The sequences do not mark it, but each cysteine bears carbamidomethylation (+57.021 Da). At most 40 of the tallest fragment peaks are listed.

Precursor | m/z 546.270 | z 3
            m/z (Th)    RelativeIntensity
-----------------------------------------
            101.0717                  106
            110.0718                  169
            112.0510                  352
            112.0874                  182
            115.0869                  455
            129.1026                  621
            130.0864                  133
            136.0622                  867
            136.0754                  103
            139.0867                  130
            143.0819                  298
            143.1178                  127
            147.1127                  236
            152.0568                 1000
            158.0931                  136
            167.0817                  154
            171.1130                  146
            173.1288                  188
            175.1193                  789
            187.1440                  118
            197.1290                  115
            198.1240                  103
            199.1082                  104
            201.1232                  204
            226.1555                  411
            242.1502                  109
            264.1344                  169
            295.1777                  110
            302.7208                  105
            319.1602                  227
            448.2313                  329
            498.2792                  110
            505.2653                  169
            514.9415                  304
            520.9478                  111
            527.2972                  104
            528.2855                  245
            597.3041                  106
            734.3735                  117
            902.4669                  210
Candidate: no peptide assigned
Neutral mass: 1635.788 Da

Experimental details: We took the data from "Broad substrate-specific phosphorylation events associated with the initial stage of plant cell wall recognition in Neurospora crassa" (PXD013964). The biological material was derived from Neurospora crassa. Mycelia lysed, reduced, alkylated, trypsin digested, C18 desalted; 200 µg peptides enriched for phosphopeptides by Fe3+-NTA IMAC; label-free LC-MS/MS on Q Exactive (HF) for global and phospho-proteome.